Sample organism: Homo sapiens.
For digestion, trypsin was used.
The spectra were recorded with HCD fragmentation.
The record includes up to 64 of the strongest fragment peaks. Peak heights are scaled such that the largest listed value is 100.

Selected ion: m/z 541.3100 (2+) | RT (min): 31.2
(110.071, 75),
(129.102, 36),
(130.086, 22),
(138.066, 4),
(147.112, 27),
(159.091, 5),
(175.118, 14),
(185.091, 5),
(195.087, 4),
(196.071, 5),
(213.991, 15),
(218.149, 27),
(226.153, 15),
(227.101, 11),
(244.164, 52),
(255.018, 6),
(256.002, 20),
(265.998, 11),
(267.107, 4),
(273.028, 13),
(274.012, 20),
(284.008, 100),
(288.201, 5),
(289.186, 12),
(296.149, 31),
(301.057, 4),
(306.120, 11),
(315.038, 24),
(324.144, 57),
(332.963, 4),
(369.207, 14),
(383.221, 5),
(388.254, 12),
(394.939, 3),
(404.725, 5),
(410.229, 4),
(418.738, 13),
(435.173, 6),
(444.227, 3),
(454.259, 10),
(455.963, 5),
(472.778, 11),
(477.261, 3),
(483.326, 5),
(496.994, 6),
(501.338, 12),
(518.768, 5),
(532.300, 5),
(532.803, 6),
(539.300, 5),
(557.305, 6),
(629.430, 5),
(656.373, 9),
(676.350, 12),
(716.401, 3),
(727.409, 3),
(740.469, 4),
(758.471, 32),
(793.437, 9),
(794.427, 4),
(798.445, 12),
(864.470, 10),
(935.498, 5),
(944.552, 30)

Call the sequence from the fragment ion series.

The precursor has m/z 541.3100 and charge 2+, which gives a neutral mass of 1080.605 Da.

Take water plus a proton (19.018) as the start and read the y series from the C-terminus:
y1 147.112: +128.094 = K
y2 218.149: +71.037 = A
y3 289.186: +71.037 = A
y4 388.254: +99.068 = V
y5 501.338: +113.084 = L/I
y6 629.430: +128.092 = K
y7 758.471: +129.041 = E
y8 944.552: +186.081 = W
Last y -> MH+ (whole peptide): 137.06 = H

b-ion series, N-terminus onward, starting at 1.007 (a proton):
b2 324.144: +323.137 = a gap, perhaps H + W
b? 793.437: +469.293 = a gap of unknown composition
b? 864.470: +71.033 = A
b? 935.498: +71.028 = A
Remaining mass between the last b ion and MH+ - H2O: 128.10 = K

The peptide comes out as HWEKIVAAK, calculated mass 1080.608 Da. The masses do not tell L from I, so that choice is not read from the ladders.

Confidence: 99%
Peak identities:
H immonium: 110.071
y1-H2O: 129.102
y1-NH3: 130.086
y1: 147.112
W immonium: 159.091
y2: 218.149
y3: 289.186
a2: 296.149
b2: 324.144
y4: 388.254
b3-H2O: 435.173
y8++: 472.778
y5: 501.338
p-H2O++: 532.300
p-H2O++ isotope: 532.803
internal-WEKI: 557.305
y6: 629.430
b5-H2O: 676.350
y7-H2O: 740.469
y7: 758.471
b6: 793.437
b7: 864.470
b8: 935.498
y8: 944.552